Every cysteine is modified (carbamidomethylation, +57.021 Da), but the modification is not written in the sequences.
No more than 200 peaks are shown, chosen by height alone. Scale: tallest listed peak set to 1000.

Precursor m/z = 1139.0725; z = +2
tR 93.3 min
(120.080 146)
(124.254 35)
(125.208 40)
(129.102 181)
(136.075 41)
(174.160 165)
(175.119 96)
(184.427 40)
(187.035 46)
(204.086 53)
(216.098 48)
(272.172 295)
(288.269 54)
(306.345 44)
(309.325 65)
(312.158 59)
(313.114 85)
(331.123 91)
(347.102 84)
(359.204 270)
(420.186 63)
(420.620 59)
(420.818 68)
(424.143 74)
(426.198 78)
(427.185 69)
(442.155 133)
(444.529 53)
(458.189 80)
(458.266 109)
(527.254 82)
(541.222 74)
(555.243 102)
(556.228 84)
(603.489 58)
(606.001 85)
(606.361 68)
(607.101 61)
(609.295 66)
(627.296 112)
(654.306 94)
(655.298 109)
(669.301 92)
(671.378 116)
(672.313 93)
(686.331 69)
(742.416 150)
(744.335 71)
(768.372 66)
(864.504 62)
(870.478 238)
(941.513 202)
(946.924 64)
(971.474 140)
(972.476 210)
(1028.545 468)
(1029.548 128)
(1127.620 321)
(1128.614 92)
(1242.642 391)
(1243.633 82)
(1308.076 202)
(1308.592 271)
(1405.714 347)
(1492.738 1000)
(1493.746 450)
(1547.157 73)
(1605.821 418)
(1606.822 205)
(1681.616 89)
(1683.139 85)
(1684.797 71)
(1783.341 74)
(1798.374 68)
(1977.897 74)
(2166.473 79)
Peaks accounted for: 175.119: y1+ +R, 272.172: y2+ +P, 359.204: y3+ +S, 458.266: y4+ +V, 671.378: y7+ +GGV, 742.416: y8+ +A, 870.478: y10+ +GA, 941.513: y11+ +A, 1028.545: y12+ +S, 1127.620: y13+ +V, 1242.642: y14+ +D, 1405.714: y15+ +Y, 1492.738: y16+ +S, 1605.821: y17+ +I, 458.189: b4+, 672.313: b6+ +TL, 541.222: b5-H2O+, 654.306: b6-H2O+, 655.298: b6-NH3+, 768.372: b7-NH3+, 216.098: NT internal, 313.114: DNT-H2O internal, 331.123: DNT internal, 136.075: Imm-Y, 1029.548: y12+ 13C, 1128.614: y13+ 13C, 1493.746: y16+ 13C, 1606.822: y17+ 13C
Putative IDs:
1) VEDNTLISYDVSAGAAGGVVSPR (0.99)
Modified residues: none; Mass error: +0.9 ppm; Intensity explained: 59%; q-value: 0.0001; Protein match: StAR-related lipid transfer protein 3 (STARD3, Q14849); Location: 323-345; Neutral mass: 2276.130 Da; Residues whose order the peaks leave open: V1-N4, T5-L6, G14-A15, G17-V19

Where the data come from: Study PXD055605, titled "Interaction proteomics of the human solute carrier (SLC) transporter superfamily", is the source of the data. Material from Homo sapiens was analysed. Doxycycline-induced (1 µg/mL, 24 h) tagged SLC in HEK 293 cells; NP-40 lysis, StrepTactin pulldown, SDS elution, SP3 trypsin/Lys-C digestion, C18 stage-tip; label-free nano-LC-MS/MS on Q Exactive with 50 cm C18 column. Sample conditions: strain: HEK 293 Jump In T-REx; material: cells; genotype: overexpression of strep-HA-tagged SLC15A3; treatment: doxycycline induction; dose: 1 µg/mL doxycycline; time: 24 h induction; medium: high-glucose DMEM with 10% FBS; extract: StrepTactin affinity purification. The digesting enzyme was trypsin. Setup: Q Exactive, HCD.